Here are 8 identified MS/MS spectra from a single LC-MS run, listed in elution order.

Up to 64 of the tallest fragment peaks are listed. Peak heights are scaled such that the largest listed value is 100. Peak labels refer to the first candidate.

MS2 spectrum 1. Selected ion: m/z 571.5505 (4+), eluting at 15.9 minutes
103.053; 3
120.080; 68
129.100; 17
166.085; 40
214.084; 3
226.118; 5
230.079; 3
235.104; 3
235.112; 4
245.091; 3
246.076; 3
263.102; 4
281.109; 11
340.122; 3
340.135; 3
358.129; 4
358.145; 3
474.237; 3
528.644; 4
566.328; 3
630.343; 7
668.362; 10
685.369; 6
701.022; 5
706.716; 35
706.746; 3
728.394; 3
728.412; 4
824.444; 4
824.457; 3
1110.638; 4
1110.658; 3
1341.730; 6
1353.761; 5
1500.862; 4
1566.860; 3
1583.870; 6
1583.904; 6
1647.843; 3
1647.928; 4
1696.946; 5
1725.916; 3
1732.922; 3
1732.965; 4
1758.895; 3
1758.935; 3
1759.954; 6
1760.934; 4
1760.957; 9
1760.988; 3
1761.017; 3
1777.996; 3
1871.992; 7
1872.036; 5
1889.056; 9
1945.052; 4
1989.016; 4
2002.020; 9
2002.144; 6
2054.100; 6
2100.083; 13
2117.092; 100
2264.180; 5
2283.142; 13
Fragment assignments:
166.085: y1
281.109: y2
1110.658: b9
1353.761: b11
1500.862: b12
1647.843: b13
824.444: b13++
1760.957: b14
1889.056: b15
630.343: b15+++
668.362: b17+++
706.716: b18+++
263.102: y2-H2O
226.118: b2-NH3
1583.870: b13-CH4SO
1696.946: b14-CH4SO
1871.992: b15-NH3
2054.100: b18-CH4SO
2100.083: b18-H2O
1732.965: a14
2283.142: prec
230.079: internal GGD
120.080: Imm-F
Proposed peptide: KNSKFHRVIKDFM(+15.99)IQGGDF, 90%
Molecular formula: C103H159N29O28S; Theoretical neutral mass: 2282.1630 Da; Precursor error: +4.3 ppm; Protein match: Peptidyl-prolyl cis-trans isomerase B (PPIB, P23284); Position in protein: 89-107

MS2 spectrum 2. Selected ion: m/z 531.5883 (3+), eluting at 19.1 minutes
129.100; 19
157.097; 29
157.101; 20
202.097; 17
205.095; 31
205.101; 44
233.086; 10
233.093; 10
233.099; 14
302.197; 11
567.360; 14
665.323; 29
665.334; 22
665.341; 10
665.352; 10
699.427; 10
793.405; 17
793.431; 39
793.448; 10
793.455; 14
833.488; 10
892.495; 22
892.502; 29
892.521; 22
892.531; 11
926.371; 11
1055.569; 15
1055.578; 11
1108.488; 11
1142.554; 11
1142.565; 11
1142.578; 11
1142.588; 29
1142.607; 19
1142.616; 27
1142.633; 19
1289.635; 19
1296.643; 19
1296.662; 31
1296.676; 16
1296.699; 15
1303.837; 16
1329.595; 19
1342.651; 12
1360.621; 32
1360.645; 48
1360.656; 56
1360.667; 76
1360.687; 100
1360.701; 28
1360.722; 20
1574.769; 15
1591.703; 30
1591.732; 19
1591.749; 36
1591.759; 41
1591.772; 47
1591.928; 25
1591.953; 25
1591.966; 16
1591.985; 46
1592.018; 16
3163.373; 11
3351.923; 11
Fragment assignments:
665.323: y5
793.431: y6
892.495: y7
1055.569: y8
1142.588: y9
1289.635: y10
1360.656: y11
233.093: b2
1296.662: y11-CH4SO
1342.651: y11-H2O
205.101: a2
Proposed peptide: TMAM(+15.99)SYVKDDIFR, 98%
Molecular formula: C69H109N17O22S2; Theoretical neutral mass: 1591.7375 Da; Precursor error: +3.5 ppm; Protein match: Sequestosome-1 (SQSTM1, Q13501); Position in protein: 84-96

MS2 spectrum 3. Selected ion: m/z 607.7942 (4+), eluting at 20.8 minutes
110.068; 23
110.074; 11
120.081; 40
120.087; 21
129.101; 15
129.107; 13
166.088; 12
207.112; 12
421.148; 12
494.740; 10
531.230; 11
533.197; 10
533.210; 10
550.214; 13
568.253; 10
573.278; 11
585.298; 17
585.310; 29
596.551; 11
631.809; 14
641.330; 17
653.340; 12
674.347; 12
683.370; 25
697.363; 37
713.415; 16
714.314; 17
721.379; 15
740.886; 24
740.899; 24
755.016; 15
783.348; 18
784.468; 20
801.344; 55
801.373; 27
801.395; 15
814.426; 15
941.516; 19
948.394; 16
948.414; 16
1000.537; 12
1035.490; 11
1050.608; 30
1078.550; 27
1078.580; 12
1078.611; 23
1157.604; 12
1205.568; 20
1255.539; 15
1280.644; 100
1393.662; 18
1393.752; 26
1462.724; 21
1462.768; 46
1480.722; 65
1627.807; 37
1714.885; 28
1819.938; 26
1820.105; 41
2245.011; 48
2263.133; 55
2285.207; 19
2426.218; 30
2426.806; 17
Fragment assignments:
801.373: y6
948.394: y7
1205.568: y10
1393.662: y12
1035.490: b8
1393.752: b12
697.363: b12++
1480.722: b13
740.886: b13++
1627.807: b14
814.426: b14++
948.414: b16++
783.348: y6-H2O
653.340: b11-NH3++
1462.724: b13-H2O
110.074: Imm-H
Proposed peptide: KHPWVCQRSTVASM(+15.99)MHRQET, 85% / something unlisted, 15%
Molecular formula: C101H162N34O30S3; Theoretical neutral mass: 2427.1358 Da; Precursor error: +4.9 ppm

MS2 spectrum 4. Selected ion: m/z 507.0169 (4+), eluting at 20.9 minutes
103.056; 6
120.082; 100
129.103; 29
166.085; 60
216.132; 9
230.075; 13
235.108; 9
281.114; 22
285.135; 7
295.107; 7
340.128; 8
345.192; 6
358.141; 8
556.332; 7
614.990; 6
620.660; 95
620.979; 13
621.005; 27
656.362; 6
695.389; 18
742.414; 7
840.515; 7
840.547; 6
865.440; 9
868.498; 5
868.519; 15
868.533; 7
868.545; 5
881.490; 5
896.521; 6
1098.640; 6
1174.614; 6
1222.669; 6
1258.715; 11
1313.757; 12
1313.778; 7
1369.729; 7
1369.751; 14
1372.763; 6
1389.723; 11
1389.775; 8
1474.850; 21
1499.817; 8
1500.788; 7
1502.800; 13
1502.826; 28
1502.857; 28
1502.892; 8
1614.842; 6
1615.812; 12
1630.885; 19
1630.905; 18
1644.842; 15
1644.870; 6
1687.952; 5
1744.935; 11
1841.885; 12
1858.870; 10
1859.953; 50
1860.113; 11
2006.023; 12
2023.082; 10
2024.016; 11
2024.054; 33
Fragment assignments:
166.085: y1
281.114: y2
1369.729: y12
216.132: b2
656.362: b5
868.519: b7
556.332: b9++
1258.715: b10
1389.723: b11
695.389: b11++
1502.826: b12
1630.885: b13
1687.952: b14
1744.935: b15
1859.953: b16
620.660: b16+++
1644.842: y14-H2O
345.192: b3-H2O
1372.763: b11-NH3
840.515: a7
1474.850: a12
230.075: internal GGD
285.135: internal FH
358.141: internal QGGD
120.082: Imm-F
621.005: b16+++ isotope
Proposed peptide: SKFHRVIKDFMIQGGDF, 99%
Molecular formula: C93H141N25O24S; Theoretical neutral mass: 2024.0302 Da; Precursor error: +4.1 ppm; Protein match: Peptidyl-prolyl cis-trans isomerase B (PPIB, P23284); Position in protein: 91-107

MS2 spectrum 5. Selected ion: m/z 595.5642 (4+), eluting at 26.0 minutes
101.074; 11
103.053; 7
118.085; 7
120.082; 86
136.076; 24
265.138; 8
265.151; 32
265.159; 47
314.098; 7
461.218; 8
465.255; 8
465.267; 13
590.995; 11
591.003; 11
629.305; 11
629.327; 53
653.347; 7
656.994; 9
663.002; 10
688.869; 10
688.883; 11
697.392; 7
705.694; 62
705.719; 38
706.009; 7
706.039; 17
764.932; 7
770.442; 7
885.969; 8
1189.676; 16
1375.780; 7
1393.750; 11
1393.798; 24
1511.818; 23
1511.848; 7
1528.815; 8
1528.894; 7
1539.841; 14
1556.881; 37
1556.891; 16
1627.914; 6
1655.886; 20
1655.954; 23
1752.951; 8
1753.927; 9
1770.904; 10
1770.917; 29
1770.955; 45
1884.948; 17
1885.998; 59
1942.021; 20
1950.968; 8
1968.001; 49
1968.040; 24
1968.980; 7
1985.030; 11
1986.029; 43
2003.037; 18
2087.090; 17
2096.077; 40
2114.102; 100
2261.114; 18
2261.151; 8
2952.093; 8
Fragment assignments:
118.085: y1
265.151: y2
653.347: b6
1393.798: b13
697.392: b13++
465.267: b13+++
1556.881: b14
1655.886: b15
1770.955: b16
885.969: b16++
590.995: b16+++
1885.998: b17
629.327: b17+++
663.002: b18+++
705.694: b19+++
1375.780: b13-H2O
688.883: b13-NH3++
1539.841: b14-NH3
770.442: b14-NH3++
1752.951: b16-H2O
1753.927: b16-NH3
1968.980: b18-H2O
1627.914: a15
120.082: Imm-F
136.076: Imm-Y
706.039: b19+++ isotope
Proposed peptide: RPGRGEPRFIAVGYVDDTQFV, 90%
Molecular formula: C107H163N31O31; Theoretical neutral mass: 2378.2131 Da; Precursor error: +6.1 ppm; Protein match: HLA class I histocompatibility antigen, A alpha chain (HLA-A, P04439); Position in protein: 38-58

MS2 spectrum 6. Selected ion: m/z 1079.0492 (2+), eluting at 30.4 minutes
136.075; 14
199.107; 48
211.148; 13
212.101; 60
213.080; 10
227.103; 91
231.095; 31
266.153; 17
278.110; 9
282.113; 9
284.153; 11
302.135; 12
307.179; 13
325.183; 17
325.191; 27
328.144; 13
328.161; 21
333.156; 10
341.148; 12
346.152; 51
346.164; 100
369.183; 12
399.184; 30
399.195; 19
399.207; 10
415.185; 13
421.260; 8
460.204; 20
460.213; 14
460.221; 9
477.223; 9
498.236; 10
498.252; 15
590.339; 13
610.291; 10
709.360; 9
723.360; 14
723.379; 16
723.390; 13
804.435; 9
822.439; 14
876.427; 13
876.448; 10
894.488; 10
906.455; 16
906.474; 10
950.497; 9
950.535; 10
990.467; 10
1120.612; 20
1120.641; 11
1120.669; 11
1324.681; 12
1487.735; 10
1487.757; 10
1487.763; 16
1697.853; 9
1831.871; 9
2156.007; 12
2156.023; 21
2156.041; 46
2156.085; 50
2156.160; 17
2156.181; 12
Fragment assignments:
346.164: y3
460.204: y4
211.148: b2
325.191: b3
723.360: b7
822.439: b8
950.535: b9
1120.641: b11
1697.853: b16
906.455: b17++
231.095: y2-H2O
328.144: y3-H2O
709.360: y13-NH3++
307.179: b3-H2O
590.339: b6-H2O
804.435: b8-H2O
302.135: internal SVD
341.148: internal NPE
399.184: internal PSVD
415.185: internal IGDE
498.252: internal PSVDV
610.291: internal PNPSVD
136.075: Imm-Y
Proposed peptide: LPNPSVDVKGIGDELYNPET, 90%
Molecular formula: C95H149N23O34; Theoretical neutral mass: 2156.0637 Da; Precursor error: +9.3 ppm; Protein match: Polyamine-transporting ATPase 13A3 (ATP13A3, Q9H7F0); Position in protein: 334-353

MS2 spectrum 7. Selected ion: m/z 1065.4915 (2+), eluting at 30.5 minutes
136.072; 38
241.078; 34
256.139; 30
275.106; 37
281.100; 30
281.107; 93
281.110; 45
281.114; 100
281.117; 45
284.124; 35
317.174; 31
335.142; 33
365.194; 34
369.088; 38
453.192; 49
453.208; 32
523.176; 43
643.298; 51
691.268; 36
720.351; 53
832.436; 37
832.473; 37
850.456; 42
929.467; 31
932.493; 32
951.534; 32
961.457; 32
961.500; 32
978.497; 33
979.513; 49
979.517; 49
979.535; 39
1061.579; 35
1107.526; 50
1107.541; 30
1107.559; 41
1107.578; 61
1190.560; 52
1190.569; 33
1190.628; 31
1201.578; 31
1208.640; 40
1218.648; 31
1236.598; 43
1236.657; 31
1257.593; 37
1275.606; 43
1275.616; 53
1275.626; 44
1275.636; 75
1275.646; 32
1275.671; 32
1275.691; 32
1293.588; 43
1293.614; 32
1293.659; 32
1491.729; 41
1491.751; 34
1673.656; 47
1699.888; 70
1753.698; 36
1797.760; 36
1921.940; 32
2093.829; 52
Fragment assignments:
850.456: b7
1107.559: b9
1236.598: b10
1293.614: b11
365.194: b3-H2O
720.351: b6-NH3
832.436: b7-H2O
961.500: b8-H2O
1275.616: b11-H2O
Proposed peptide: EPRAPWIEQEGPEYWDQ, 90%
Molecular formula: C97H132N24O31; Theoretical neutral mass: 2128.9490 Da; Precursor error: +9.1 ppm; Protein match: HLA class I histocompatibility antigen, A alpha chain (HLA-A, P04439); Position in protein: 70-86

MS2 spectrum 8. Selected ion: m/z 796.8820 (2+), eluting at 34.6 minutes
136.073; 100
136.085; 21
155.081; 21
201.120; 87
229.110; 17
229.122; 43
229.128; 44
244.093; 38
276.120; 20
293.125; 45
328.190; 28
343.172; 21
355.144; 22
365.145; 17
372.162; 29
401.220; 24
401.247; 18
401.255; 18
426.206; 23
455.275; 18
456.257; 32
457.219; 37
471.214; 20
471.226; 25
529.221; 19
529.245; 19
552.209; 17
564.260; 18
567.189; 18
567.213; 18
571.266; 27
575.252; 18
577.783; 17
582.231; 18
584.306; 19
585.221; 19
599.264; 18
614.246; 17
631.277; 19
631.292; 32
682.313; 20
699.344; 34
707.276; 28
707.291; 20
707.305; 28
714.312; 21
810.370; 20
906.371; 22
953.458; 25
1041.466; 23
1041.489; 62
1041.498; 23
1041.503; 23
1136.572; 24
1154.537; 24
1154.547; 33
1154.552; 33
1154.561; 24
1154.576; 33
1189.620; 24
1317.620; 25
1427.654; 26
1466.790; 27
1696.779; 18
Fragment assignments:
276.120: y3
229.122: b2
328.190: b3
456.257: b4
584.306: b5
699.344: b6
1041.489: b9
1154.576: b10
1317.620: b11
682.313: b6-NH3
1136.572: b10-H2O
201.120: a2
471.226: internal VQQD
136.073: Imm-Y
Proposed peptide: DLVQQDVQDLYEAG, 99%
Molecular formula: C68H105N17O27; Theoretical neutral mass: 1591.7366 Da; Precursor error: +8.1 ppm; Protein match: Annexin A6 (ANXA6, P08133); Position in protein: 175-188

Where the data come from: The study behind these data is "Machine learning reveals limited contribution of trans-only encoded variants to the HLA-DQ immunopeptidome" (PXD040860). Species: Homo sapiens. Sample details: run type: fraction series; strain: IHW09063; material: HLA-homozygous B lymphoblastoid cells; medium: RPMI with 15% fetal bovine serum and sodium pyruvate; extract: HLA-DQ-bound peptides (SPVL3 antibody affinity eluate); fraction: RP-HPLC fraction 23. The peptides were measured without protease digestion. MS/MS acquired on TripleTOF 5600.